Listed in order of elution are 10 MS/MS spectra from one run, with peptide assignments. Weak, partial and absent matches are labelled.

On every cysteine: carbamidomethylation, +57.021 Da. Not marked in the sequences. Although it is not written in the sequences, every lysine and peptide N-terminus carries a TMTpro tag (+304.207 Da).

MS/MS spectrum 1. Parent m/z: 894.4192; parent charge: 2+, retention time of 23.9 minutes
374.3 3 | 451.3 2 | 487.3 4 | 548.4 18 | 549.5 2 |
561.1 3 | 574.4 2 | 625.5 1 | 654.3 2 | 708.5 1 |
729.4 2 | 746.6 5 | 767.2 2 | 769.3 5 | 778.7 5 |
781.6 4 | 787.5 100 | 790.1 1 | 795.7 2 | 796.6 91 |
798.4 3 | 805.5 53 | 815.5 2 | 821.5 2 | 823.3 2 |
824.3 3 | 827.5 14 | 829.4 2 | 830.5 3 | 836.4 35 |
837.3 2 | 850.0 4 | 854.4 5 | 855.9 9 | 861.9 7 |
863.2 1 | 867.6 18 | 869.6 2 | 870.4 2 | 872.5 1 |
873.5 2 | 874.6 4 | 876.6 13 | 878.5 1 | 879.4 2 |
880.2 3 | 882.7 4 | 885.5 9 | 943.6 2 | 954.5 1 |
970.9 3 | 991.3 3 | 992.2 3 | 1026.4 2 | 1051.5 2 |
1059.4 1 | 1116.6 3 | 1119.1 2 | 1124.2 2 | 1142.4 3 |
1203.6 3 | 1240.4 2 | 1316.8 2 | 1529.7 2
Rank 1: S[Phospho]LSGSS[Phospho]PCPK - fairly confident; S[Phospho]LSGS[Phospho]SPCPK - doubtful
Formula: C57[13C]14H122N14[15N]4O28P2S
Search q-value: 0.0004
Peak annotations (top candidate): y1+ at 451.3, y2+ at 548.4, y4+ at 805.5, y7+ at 1116.6, y8+ at 1203.6, y9+ at 1316.8, y4-H2O+ at 787.5, y5-H3PO4+ at 874.6, b2-H3PO4+ at 487.3, b3-H3PO4+ at 574.4, b3-H2O+ at 654.3, b5-H2O+ at 798.4, b8-H3PO4+ at 1142.4, y2+ isotope at 549.5

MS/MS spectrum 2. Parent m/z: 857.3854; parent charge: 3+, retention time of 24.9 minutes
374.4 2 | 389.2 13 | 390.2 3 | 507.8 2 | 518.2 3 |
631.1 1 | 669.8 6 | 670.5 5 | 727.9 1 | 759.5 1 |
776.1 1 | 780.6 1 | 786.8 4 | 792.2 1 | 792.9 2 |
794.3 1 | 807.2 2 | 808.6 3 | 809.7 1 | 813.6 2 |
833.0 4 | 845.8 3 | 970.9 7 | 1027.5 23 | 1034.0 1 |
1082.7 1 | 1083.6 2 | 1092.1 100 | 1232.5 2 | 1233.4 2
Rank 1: QSARPST[Phospho]PEPDCTQLEPTGD - tentative; QSARPS[Phospho]TPEPDCTQLEPTGD - doubtful; QS[Phospho]ARPSTPEPDCTQLEPTGD - doubtful
Peak annotations (top candidate): y4+ at 389.2, y5+ at 518.2, y11+ at 1232.5, b4++ at 374.4, b14++ at 970.9, y4+ isotope at 390.2

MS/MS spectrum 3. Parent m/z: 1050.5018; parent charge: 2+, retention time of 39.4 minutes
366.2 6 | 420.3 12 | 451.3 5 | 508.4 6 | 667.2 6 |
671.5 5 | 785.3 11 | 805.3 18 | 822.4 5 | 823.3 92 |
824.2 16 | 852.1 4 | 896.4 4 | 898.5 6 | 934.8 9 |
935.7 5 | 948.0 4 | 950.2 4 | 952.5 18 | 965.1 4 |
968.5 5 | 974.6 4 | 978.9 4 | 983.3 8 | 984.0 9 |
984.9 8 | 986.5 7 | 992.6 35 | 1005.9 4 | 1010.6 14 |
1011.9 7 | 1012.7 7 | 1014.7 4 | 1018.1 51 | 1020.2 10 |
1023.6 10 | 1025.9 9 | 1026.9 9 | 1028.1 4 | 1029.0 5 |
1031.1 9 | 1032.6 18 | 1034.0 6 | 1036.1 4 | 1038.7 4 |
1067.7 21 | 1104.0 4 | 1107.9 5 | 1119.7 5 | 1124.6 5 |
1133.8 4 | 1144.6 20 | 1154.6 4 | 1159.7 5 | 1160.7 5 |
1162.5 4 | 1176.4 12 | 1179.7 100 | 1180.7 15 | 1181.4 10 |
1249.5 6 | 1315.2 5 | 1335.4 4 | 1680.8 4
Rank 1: DSCSS[Phospho]PPSLNYGK - leaning; DSCSSPPS[Phospho]LNYGK - doubtful; DSCS[Phospho]SPPSLNYGK - doubtful
Peak annotations (top candidate): y1+ at 451.3, y2+ at 508.4, y3+ at 671.5, y4+ at 785.3, y5+ at 898.5, y8+ at 1179.7, y12+ at 1680.8, b1+ at 420.3, b3+ at 667.2, b6+ at 1018.1, y6-NH3+ at 968.5, y8-NH3+ at 1162.5, b5-H3PO4+ at 823.3, b5-H3PO4+ isotope at 824.2, y8+ isotope at 1180.7

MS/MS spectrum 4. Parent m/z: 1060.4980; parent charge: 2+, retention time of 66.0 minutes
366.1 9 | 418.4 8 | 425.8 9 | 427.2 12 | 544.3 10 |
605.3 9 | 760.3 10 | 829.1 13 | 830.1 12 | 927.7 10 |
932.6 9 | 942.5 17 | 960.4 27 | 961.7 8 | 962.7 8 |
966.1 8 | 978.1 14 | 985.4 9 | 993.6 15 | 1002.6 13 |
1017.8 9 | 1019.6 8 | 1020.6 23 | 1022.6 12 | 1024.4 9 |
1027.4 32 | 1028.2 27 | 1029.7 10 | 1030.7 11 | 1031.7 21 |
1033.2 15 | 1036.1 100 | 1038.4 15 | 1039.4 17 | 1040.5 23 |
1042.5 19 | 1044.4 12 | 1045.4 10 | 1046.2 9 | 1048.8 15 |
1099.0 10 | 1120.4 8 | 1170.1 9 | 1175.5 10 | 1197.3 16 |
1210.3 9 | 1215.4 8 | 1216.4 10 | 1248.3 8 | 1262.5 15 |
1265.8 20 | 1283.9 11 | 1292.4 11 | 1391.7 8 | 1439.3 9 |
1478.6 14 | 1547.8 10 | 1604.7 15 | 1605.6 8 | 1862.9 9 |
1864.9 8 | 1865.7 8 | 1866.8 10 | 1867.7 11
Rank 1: LGS[Phospho]SESLPCTAEELSR - leaning; LGSS[Phospho]ESLPCTAEELSR - doubtful
Peak annotations (top candidate): y10+ at 1175.5, y11+ at 1262.5, y12+ at 1391.7, y13+ at 1478.6, b1+ at 418.4, y14-H3PO4+ at 1547.8, y15-H3PO4+ at 1604.7, b3-H3PO4+ at 544.3, b5-H3PO4+ at 760.3, b7-H3PO4+ at 960.4, b7-H2O+ at 1040.5, y15-H3PO4+ isotope at 1605.6

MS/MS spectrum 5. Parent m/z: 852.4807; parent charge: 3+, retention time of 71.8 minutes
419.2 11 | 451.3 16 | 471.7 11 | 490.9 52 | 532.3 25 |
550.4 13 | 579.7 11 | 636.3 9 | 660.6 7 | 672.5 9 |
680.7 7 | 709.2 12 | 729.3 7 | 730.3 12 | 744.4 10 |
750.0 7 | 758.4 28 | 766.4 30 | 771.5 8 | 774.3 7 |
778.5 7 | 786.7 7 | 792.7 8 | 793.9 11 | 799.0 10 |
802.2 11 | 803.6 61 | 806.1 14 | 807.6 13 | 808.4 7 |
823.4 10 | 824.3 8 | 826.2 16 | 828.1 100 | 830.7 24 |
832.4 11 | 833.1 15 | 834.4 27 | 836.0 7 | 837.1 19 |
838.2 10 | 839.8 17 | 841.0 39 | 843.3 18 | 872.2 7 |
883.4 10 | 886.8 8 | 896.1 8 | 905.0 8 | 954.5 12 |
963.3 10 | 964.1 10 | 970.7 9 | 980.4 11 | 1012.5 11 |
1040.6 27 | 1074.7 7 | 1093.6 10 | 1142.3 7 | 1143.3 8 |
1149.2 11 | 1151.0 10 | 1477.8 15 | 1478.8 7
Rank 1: NLPPSGAVPVTGT[Phospho]PPHVVK - leaning; NLPPSGAVPVT[Phospho]GTPPHVVK - doubtful
Peak annotations (top candidate): y1+ at 451.3, y2+ at 550.4, y5+ at 883.4, y6++ at 490.9, y11++ at 758.4, y13++ at 843.3, y14++ at 872.2, y16++ at 964.1, y17++ at 1012.5, b1+ at 419.2, b8+ at 1040.6, b14++ at 837.1, y12-H2O++ at 799.0, y18-H3PO4+++ at 680.7, b13-H3PO4+ at 1477.8, b14-H2O++ at 828.1, b16-H3PO4++ at 905.0, b2+ or y2-H2O+ at 532.3, b16++ or b17-H3PO4++ at 954.5, b13-H3PO4+ isotope at 1478.8

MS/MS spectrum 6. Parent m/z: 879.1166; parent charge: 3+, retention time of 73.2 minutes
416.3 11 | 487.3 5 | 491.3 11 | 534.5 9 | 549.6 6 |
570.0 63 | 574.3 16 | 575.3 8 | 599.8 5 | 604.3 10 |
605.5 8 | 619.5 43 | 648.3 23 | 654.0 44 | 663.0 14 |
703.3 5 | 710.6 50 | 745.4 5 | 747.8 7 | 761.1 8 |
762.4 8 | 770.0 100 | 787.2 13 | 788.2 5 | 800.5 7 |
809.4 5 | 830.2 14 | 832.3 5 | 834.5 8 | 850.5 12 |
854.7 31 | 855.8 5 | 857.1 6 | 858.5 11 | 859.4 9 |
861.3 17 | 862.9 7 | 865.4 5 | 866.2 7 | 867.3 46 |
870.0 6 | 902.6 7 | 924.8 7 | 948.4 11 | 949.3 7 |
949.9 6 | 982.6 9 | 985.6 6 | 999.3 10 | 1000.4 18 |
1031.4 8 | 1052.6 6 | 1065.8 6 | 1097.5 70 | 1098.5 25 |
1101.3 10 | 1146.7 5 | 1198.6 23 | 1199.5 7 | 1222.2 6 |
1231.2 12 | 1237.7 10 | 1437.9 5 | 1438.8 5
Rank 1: VDEPPPQAVSLTPGGVSSS[Phospho]ALSR - doubtful; VDEPPPQAVSLTPGGVSS[Phospho]SALSR - doubtful; VDEPPPQAVSLTPGGVS[Phospho]SSALSR - doubtful; VDEPPPQAVSLTPGGVSSSALS[Phospho]R - doubtful
Peak annotations (top candidate): y7+ at 787.2, y10+ at 1000.4, y11+ at 1097.5, y12+ at 1198.6, y12++ at 599.8, b3+ at 648.3, b4+ at 745.4, b7++ at 534.5, b8++ at 570.0, b9+ at 1237.7, b9++ at 619.5, b10++ at 663.0, b11+ at 1437.9, b12++ at 770.0, b22++ at 1231.2, y10-H3PO4+ at 902.6, y20-H2O++ at 985.6, b11-H2O++ at 710.6, b12-H2O++ at 761.1, b13-H2O++ at 809.4, b22-H2O++ at 1222.2, a2+ at 491.3, y7+ isotope at 788.2, y11+ isotope at 1098.5, y12+ isotope at 1199.5, b11+ isotope at 1438.8

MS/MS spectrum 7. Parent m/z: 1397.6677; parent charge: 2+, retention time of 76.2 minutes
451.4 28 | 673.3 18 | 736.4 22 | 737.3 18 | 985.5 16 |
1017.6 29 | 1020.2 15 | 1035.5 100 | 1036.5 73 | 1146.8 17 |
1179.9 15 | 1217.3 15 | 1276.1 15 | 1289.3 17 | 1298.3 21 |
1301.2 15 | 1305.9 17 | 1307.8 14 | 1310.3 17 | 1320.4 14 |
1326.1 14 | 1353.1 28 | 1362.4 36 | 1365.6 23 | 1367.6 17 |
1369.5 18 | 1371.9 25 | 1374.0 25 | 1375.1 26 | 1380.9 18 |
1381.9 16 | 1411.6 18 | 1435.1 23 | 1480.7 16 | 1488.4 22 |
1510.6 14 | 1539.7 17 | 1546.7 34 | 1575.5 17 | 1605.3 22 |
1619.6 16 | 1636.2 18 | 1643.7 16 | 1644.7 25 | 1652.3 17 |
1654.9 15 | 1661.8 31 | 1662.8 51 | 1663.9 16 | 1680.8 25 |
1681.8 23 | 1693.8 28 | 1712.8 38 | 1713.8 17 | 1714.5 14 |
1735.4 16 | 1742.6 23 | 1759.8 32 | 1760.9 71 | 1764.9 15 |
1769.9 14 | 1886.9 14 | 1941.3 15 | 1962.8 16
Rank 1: AS[Phospho]PITNDGEDEFVPSDGLDK - leaning; ASPIT[Phospho]NDGEDEFVPSDGLDK - doubtful
Peak annotations (top candidate): y1+ at 451.4, y4+ at 736.4, y7+ at 1035.5, y12+ at 1654.9, b13+ at 1759.8, y7-H2O+ at 1017.6, y13-H2O+ at 1693.8, b7-H3PO4+ at 985.5, b10-NH3+ at 1367.6, b12-NH3+ at 1643.7, b13-H3PO4+ at 1661.8, b13-NH3+ at 1742.6, y7+ isotope at 1036.5

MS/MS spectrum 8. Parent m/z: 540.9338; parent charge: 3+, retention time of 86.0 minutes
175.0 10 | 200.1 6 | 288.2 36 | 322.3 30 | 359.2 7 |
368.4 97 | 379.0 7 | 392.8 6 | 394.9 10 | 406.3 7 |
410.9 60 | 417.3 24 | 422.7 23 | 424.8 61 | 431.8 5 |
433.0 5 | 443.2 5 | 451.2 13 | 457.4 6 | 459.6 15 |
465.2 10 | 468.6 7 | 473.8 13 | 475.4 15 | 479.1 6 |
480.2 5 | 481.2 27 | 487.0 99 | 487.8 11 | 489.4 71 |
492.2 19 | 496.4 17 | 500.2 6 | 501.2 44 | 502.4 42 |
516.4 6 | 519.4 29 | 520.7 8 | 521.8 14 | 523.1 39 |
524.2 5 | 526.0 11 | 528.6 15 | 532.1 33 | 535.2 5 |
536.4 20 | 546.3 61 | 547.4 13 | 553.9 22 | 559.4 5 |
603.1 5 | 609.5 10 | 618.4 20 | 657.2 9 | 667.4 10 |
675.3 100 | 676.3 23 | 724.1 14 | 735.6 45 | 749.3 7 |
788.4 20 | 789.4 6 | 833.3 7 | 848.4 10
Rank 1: TLS[Phospho]M[Oxidation]IEEEIR - fairly confident
Formula: C59[13C]7H115N14[15N]2O26PS
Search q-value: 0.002
Peak annotations: y1+ at 175.0, y2+ at 288.2, y3+ at 417.3, y4+ at 546.3, y5+ at 675.3, y6+ at 788.4, y6++ at 394.9, b1+ at 406.3, b2+ at 519.4, b4+ at 833.3, b5++ at 473.8, b8++ at 667.4, b9++ at 724.1, y9-H3PO4++ at 559.4, b5-H3PO4++ at 424.8, b6-H3PO4++ at 489.4, b7-H3PO4++ at 553.9, b8-H3PO4++ at 618.4, y4+ isotope at 547.4, y5+ isotope at 676.3, y6+ isotope at 789.4

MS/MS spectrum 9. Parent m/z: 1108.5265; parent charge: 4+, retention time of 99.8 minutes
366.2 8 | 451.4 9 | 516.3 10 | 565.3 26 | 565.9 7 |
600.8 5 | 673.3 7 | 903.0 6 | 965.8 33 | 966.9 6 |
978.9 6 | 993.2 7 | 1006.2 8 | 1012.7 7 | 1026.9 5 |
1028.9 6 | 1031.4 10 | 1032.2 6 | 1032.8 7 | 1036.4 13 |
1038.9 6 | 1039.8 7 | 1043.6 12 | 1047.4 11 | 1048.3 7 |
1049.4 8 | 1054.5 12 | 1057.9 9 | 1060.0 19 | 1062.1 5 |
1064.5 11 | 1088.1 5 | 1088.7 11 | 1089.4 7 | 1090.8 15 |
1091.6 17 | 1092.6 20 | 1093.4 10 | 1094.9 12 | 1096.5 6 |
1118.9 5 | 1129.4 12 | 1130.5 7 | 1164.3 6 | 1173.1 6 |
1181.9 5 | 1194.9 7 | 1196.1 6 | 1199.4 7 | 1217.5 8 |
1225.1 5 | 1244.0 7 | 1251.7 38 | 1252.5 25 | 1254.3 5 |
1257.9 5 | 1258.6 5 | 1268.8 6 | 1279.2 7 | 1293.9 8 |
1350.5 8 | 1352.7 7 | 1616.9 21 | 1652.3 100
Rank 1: ELNSEVASETESTVDSEFSRPQFEDLAPS[Phospho]PTSEK - tentative; ELNSEVASETESTVDSEFSRPQFEDLAPSPTS[Phospho]EK - doubtful; ELNSEVASETESTVDSEFSRPQFEDLAPSPT[Phospho]SEK - doubtful
Peak annotations (top candidate): y1+ at 451.4, y7+ at 1129.4, y7++ at 565.3, y8++ at 600.8, y14++ at 965.8, y15++ at 1043.6, y19++ at 1268.8, b7+ at 1047.4, b20++ at 1251.7, y7-H3PO4+ at 1031.4, y7-H3PO4++ at 516.3, y7-H3PO4+ isotope at 1032.2, b7+ isotope at 1048.3, y7+ isotope at 1130.5

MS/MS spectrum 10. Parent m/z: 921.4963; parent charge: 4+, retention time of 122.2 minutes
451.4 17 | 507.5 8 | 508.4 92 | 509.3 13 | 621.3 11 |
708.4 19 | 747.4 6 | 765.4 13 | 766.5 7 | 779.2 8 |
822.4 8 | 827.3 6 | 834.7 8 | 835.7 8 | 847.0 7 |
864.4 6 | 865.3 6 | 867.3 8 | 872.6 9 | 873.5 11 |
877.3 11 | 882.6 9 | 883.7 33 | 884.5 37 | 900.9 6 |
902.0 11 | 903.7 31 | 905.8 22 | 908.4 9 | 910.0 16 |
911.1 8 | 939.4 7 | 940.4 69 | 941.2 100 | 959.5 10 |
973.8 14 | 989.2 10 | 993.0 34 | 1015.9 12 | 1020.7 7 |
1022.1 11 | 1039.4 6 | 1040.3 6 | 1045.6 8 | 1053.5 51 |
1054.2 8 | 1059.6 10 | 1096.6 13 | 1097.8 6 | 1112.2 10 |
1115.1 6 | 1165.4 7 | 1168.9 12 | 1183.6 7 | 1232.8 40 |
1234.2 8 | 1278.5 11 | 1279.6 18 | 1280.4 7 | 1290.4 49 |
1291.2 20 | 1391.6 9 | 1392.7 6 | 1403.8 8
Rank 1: KYDLESAS[Phospho]AILPSSALEDPELGSLGK - tentative; KYDLES[Phospho]ASAILPSSALEDPELGSLGK - tentative; KY[Phospho]DLESASAILPSSALEDPELGSLGK - doubtful
Peak annotations (top candidate): y1+ at 451.4, y2+ at 508.4, y3+ at 621.3, y4+ at 708.4, y5+ at 765.4, y16++ at 959.5, y17++ at 1015.9, y22++ at 1278.5, b12++ at 989.2, b17++ at 1232.8, b18++ at 1290.4, y5-H2O+ at 747.4, b2-H2O+ at 882.6, b17-H3PO4++ at 1183.6, a2+ at 872.6, b12-H3PO4++ or b11++ at 940.4, y2+ isotope at 509.3, y5+ isotope at 766.5

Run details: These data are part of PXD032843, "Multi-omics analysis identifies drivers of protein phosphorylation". Sample: Mus musculus. Recorded for this sample: strain: Collaborative Cross strains (mixed in multiplex); material: kidney; treatment: fasted 6 hours; extract: Fe-NTA phosphopeptide enrichment; multiplexed samples: male and female mice of 58 Collaborative Cross strains plus pooled reference. The protease here was trypsin. The fragments were produced by CID. Fragment m/z values are accurate only to about 0.5.